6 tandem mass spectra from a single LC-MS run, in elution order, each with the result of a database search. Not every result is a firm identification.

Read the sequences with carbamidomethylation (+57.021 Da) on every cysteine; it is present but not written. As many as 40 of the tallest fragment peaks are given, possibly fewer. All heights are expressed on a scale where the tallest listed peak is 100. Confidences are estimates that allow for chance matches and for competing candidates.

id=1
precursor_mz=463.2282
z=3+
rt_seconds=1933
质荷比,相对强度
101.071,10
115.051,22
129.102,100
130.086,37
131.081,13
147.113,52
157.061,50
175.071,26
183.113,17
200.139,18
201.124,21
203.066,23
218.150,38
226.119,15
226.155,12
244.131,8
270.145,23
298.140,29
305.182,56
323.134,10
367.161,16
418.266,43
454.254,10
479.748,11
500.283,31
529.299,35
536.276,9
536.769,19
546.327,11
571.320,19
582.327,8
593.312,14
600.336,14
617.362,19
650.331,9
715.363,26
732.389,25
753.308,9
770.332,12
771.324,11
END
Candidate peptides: {"SDLN[Ammonia-loss]DKDAQLSAK": 0.50, "SDLNDKDAQ[Ammonia-loss]LSAK": 0.10}
Too few site-determining ions to place the modification firmly.
Annotated peaks, taking the likeliest candidate:
immonium Q: 101.071
y1-H2O: 129.102
y1-NH3: 130.086
y1: 147.113
a2: 175.071
y2-H2O: 200.139
y2-NH3: 201.124
b2: 203.066
y2: 218.150
int(DK): 244.131
b3-H2O: 298.140
y3: 305.182
y4: 418.266
y9-NH3^2: 479.748
y5-NH3: 529.299
y10^2: 536.769
y5: 546.327
y11^2: 593.312
y6-NH3: 600.336
y6: 617.362
y7-NH3: 715.363
y7: 732.389
b7-H2O: 753.308
b7: 771.324

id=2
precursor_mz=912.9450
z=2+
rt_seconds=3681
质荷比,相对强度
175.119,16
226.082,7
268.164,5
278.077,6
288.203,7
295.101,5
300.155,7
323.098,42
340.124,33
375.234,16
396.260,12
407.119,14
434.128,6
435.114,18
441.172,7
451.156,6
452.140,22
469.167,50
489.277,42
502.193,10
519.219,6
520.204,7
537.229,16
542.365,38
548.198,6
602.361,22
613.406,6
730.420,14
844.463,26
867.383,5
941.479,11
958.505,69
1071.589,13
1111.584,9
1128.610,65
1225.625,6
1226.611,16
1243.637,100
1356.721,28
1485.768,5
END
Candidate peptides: {"D[Dehydrated]QNEIDGLNNQINSLR": 0.85}
Matched intensity: 80% | Backbone bonds with an ion: 14 of 15
Annotated peaks:
y1: 175.119
b2: 226.082
y2: 288.203
b3-NH3: 323.098
b3: 340.124
y3: 375.234
a4: 441.172
b4-H2O: 451.156
b4-NH3: 452.140
b4: 469.167
y4: 489.277
y5: 602.361
y6: 730.420
y7: 844.463
b8: 867.383
y8-NH3: 941.479
y8: 958.505
y9: 1071.589
y10-NH3: 1111.584
y10: 1128.610
y11-H2O: 1225.625
y11-NH3: 1226.611
y11: 1243.637
y12: 1356.721
y13: 1485.768

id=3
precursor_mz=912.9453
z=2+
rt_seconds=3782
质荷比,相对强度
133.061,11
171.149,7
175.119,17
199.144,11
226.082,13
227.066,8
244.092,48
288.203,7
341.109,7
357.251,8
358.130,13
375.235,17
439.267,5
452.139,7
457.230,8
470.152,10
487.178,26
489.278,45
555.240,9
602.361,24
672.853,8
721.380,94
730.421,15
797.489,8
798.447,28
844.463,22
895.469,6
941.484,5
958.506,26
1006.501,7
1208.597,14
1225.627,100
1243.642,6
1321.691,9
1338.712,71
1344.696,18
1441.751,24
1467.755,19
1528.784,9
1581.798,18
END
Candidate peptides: {"DQNEID[Dehydrated]GLNNQINSLR": 0.85}
Matched intensity: 65% | Backbone bonds with an ion: 12 of 15
Annotated peaks:
y1: 175.119
b2-H2O: 226.082
b2-NH3: 227.066
b2: 244.092
y2: 288.203
b3-NH3: 341.109
y3: 375.235
b4-NH3: 470.152
b4: 487.178
y4: 489.278
y5: 602.361
y6: 730.421
y7: 844.463
y8-NH3: 941.484
y8: 958.506
y11-NH3: 1208.597
y11: 1225.627
y12-NH3: 1321.691
y12: 1338.712
y13: 1467.755
y14: 1581.798

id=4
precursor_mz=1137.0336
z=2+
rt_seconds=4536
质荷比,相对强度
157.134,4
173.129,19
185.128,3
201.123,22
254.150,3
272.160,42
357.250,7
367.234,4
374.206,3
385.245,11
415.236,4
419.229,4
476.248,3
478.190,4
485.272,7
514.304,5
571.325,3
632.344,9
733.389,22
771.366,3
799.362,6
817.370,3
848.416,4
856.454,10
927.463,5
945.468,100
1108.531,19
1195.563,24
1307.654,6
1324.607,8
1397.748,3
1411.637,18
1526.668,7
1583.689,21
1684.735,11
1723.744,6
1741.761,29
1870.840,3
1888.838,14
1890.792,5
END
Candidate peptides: {"TVALFGTGDSESYPDTFN[Ammonia-loss]GALK": 0.70}
Annotated peaks:
int(AL-CO): 157.134
a2: 173.129
int(AL): 185.128
b2: 201.123
b3-H2O: 254.150
b3: 272.160
a4: 357.250
b4-H2O: 367.234
b4: 385.245
int(LFGT): 419.229
y5: 485.272
b5-H2O: 514.304
b6-H2O: 571.325
y6: 632.344
y7: 733.389
y8: 848.416
y9-H2O: 927.463
y9: 945.468
y10: 1108.531
y11: 1195.563
y12: 1324.607
y13: 1411.637
y14: 1526.668
y15: 1583.689
y16: 1684.735
y17-H2O: 1723.744
y17: 1741.761
y18: 1888.838

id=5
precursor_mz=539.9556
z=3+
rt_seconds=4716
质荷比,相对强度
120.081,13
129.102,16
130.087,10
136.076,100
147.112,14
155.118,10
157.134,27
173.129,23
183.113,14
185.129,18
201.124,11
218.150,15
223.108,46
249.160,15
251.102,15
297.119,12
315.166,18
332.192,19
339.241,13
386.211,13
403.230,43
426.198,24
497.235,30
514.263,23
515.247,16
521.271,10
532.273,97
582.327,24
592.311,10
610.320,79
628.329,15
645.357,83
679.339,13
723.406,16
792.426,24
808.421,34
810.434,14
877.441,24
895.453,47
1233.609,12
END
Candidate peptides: {"IATVGD[Dehydrated]AISYIEANAK": 0.60, "IAT[Dehydrated]VGDAISYIEANAK": 0.30}
Too few site-determining ions to place the modification firmly.
Annotated peaks, taking the likeliest candidate:
y1-H2O: 129.102
y1-NH3: 130.087
immonium Y: 136.076
y1: 147.112
a2: 157.134
b2: 185.129
y2-NH3: 201.124
y2: 218.150
int(SY-CO): 223.108
int(SY): 251.102
y3-NH3: 315.166
y3: 332.192
y4: 403.230
y5-H2O: 514.263
y5-NH3: 515.247
b6-H2O: 521.271
y5: 532.273
a7: 582.327
b7-H2O: 592.311
b7: 610.320
y6-NH3: 628.329
y6: 645.357
b8: 723.406
b9-H2O: 792.426
y7: 808.421
b9: 810.434
y8-H2O: 877.441
y8: 895.453
y12: 1233.609

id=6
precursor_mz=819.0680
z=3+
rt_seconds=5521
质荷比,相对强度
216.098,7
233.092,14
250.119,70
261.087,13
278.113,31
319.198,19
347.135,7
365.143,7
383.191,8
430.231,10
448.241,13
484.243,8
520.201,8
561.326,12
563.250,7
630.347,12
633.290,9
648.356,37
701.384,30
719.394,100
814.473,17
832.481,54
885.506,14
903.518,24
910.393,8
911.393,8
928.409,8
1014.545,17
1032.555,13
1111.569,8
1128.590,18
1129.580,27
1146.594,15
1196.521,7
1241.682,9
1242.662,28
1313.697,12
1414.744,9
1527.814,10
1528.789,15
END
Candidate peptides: {"NYSGYETLNT[Dehydrated]ALNEAIASLETAK": 0.55, "NYSGYET[Dehydrated]LNTALNEAIASLETAK": 0.20, "NYSGYE[Dehydrated]TLNTALNEAIASLETAK": 0.10}
Too few site-determining ions to place the modification firmly.
Annotated peaks, taking the likeliest candidate:
a2: 250.119
b2-NH3: 261.087
b2: 278.113
y3: 319.198
b3-H2O: 347.135
b3: 365.143
y4-H2O: 430.231
y4: 448.241
y5: 561.326
y12^2: 630.347
y6: 648.356
y7-H2O: 701.384
y7: 719.394
y8-H2O: 814.473
y8: 832.481
y9-H2O: 885.506
y9: 903.518
b8-H2O: 910.393
b8-H2O 13C: 911.393
b8: 928.409
y10-H2O: 1014.545
y10: 1032.555
y11-H2O: 1128.590
y11-NH3: 1129.580
y11: 1146.594
b11: 1196.521
y12-H2O: 1241.682
y12-NH3: 1242.662
y13-NH3: 1313.697
y15: 1527.814

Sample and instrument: In terms of species, the sample is from Segatella baroniae B14. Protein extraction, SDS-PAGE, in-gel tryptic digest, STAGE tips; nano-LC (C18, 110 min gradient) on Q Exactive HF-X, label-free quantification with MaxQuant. Sample details: strain: B14; material: cells; medium: M2-B. The proteins had been digested by trypsin. Method used for fragmentation: HCD.